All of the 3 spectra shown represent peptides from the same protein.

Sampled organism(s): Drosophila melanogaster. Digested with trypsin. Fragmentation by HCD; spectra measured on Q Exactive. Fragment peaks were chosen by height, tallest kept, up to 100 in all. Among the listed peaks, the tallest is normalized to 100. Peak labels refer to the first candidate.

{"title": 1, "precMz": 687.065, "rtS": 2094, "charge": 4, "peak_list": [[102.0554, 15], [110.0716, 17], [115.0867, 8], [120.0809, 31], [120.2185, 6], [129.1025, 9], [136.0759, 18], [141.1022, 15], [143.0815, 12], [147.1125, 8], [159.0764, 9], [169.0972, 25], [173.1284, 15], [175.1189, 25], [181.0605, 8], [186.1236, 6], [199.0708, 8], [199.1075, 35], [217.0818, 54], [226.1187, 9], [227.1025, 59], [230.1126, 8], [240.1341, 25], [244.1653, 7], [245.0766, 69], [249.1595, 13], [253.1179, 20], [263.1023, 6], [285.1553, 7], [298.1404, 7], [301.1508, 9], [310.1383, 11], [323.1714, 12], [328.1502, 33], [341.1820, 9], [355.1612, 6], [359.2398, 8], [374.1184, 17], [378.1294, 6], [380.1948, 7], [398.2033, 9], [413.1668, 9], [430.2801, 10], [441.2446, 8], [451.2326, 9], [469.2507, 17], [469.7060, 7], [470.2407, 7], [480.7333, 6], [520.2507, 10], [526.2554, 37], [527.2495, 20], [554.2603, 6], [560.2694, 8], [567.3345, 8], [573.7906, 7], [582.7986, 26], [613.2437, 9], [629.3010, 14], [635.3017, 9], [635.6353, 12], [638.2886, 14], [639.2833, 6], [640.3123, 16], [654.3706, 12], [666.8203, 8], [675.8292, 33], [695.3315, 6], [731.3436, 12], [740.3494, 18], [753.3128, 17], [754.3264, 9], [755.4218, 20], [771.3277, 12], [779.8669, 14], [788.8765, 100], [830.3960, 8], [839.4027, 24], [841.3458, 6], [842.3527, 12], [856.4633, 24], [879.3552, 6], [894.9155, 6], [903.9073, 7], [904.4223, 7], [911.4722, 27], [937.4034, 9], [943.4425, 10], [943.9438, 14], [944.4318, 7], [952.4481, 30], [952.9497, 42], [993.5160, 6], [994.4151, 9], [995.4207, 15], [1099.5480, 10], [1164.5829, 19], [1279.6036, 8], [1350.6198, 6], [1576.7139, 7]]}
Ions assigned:
mz,ion
175.12,y1
359.24,y3
430.28,y4
567.33,y5
654.37,y6
755.42,y7
856.46,y8
993.52,y9
1164.58,y12
582.80,y12²⁺
1279.60,y13
640.31,y13²⁺
675.83,y14²⁺
740.35,y15²⁺
788.88,y16²⁺
526.26,y16³⁺
839.40,y17²⁺
903.91,y18²⁺
952.45,y19²⁺
635.30,y19³⁺
245.08,b2
374.12,b3
613.24,b6
771.33,b8
842.35,b9
573.79,y12-H2O²⁺
666.82,y14-H2O²⁺
731.34,y15-H2O²⁺
779.87,y16-H2O²⁺
830.40,y17-H2O²⁺
894.92,y18-H2O²⁺
943.44,y19-H2O²⁺
943.94,y19-NH3²⁺
753.31,b8-H2O
217.08,a2
115.09,int(AA-CO)
141.10,int(PA-CO)
143.08,int(AA)
159.08,int(TG)
169.10,int(PA)
199.11,int(TP)
226.12,int(GAP)
227.10,int(EP)
230.11,int(ATG)
240.13,int(PAA)
298.14,int(EPA)
301.15,int(AATG)
310.14,int(PET-H2O)
328.15,int(PET)
341.18,int(PAAT)
355.16,int(GAPE)
398.20,int(PAATG)
413.17,int(PEAD)
102.06,imm E
110.07,imm H
635.64,y19³⁺ M+1
952.95,y19²⁺ M+1
Possible peptides:
1) DEEPAATGAPETPEADGGGHTTSHAALR | 99%

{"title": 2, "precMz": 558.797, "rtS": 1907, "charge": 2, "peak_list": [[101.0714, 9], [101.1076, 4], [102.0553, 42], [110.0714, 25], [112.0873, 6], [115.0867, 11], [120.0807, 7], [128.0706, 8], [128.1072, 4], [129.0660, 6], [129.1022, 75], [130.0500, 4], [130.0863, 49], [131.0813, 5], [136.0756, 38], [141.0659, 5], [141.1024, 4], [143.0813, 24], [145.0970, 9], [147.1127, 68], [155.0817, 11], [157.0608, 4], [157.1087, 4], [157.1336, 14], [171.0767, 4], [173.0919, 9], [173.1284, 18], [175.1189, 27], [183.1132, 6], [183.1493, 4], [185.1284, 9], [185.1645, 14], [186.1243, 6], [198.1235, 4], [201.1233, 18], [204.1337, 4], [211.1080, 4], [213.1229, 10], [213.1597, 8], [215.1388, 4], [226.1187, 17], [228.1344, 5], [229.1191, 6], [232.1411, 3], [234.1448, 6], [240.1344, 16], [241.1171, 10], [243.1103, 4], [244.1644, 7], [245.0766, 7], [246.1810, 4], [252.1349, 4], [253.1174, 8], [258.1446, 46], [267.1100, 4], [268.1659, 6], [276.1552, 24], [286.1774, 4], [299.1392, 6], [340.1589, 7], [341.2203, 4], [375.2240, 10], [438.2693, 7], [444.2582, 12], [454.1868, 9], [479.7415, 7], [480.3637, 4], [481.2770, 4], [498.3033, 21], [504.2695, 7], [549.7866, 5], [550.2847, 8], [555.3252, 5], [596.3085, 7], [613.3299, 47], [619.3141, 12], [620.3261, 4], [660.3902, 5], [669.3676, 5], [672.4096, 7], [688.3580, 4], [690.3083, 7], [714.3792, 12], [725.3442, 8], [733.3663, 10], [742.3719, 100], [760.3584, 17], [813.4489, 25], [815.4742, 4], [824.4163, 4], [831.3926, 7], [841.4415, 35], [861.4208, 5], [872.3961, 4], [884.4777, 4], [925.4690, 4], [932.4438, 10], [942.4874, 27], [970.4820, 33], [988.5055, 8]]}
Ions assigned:
mz,ion
147.11,y1
276.16,y2
375.22,y3
504.27,y4
498.30,b4
613.33,b5
742.37,b6
841.44,b7
970.48,b8
129.10,y1-H2O
130.09,y1-NH3
258.14,y2-H2O
481.28,b4-NH3
596.31,b5-NH3
725.34,b6-NH3
824.42,b7-NH3
714.38,a6
813.45,a7
942.49,a8
550.28,precursor-NH3²⁺
101.11,imm K
102.06,imm E
112.09,imm R-NH3
Possible peptides:
1) RLLDDEVEK | 99%

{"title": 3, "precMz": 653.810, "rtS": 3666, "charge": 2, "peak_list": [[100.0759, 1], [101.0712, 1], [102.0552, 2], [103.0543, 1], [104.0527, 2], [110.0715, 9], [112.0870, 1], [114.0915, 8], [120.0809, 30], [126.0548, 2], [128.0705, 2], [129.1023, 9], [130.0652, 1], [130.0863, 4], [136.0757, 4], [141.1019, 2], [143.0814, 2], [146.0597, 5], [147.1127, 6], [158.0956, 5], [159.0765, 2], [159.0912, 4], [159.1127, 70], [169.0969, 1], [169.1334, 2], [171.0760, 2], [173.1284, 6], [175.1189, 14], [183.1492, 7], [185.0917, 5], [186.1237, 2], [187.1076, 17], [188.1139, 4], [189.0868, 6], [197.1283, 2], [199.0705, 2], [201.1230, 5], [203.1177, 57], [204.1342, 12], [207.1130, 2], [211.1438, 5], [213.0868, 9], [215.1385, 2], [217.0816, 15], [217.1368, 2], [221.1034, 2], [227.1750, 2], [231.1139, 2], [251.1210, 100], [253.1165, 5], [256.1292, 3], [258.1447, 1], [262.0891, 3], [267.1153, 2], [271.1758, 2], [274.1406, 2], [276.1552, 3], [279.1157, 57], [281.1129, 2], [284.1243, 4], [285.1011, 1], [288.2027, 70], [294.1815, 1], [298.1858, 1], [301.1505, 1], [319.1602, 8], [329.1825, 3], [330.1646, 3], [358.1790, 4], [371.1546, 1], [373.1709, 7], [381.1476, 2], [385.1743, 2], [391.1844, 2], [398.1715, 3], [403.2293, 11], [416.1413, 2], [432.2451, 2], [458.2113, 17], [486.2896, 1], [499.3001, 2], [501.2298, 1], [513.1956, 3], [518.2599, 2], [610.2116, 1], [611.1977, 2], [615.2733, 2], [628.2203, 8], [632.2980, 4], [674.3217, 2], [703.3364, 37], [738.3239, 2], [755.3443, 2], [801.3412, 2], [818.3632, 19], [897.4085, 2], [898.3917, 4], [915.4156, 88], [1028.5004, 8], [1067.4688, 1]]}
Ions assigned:
mz,ion
175.12,y1
288.20,y2
403.23,y3
518.26,y4
632.30,y5
703.34,y6
818.36,y7
915.42,y8
458.21,y8²⁺
1028.50,y9
279.12,b2
271.18,y2-NH3
501.23,y4-NH3
615.27,y5-NH3
801.34,y7-NH3
897.41,y8-H2O
898.39,y8-NH3
251.12,a2
183.15,int(IP-CO)
185.09,int(PD-CO)
211.14,int(IP)
213.09,int(PD)
284.12,int(PDA)
416.14,int(DAND)
513.20,int(PDAND)
628.22,int(PDANDD)
104.05,imm M
112.09,imm R-NH3
120.08,imm F
Possible peptides:
1) FMIPDANDDIR | 99%

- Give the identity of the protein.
  QKR58E-1 (qkr58E-1, O44435).

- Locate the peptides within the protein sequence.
  DEEPAATGAPETPEADGGGHTTSHAALR (22-49), RLLDDEVEK (81-89), FMIPDANDDIR (211-221).

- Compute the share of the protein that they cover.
  The coverage comes to 48 of 396 residues, or 12%.